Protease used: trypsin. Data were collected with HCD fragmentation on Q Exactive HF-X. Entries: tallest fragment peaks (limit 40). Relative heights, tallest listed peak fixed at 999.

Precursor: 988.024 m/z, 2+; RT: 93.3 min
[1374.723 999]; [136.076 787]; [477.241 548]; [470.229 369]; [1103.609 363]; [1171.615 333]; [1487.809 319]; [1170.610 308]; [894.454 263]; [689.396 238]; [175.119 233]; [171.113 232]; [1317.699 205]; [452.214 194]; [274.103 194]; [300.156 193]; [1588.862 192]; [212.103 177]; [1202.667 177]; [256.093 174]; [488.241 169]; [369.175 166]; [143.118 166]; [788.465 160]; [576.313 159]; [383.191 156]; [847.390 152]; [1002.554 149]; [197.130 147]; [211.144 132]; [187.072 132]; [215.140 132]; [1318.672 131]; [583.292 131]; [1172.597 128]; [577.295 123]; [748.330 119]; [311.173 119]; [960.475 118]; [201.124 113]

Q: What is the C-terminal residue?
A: R, that is, arginine.

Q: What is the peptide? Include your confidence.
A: DASLTIGDVTDVVLVGGSTR (99%)

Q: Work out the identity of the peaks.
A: int IG-CO 143.118, int IG 171.113, y1 175.119, b2 187.072, int LT-H2O 197.130, int SL 201.124, int LT 215.140, b3-H2O 256.093, b3 274.103, b4-H2O 369.175, b5-H2O 470.229, y5 477.241, b5 488.241, y6 576.313, y7 689.396, y8 788.465, y10 1002.554, y11 1103.609, y12 1202.667, y13 1317.699, y14 1374.723, y15 1487.809, y16 1588.862

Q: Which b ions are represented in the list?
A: b2, b3 and b5.

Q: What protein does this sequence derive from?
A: Molecular chaperones HSP70/HSC70, HSP70 superfamily (HSP, D7FNT3), residues 347 to 366.

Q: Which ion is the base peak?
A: Ion: y14. m/z: 1374.723. Corresponds to the last 14 residues (GDVTDVVLVGGSTR), charge 1+.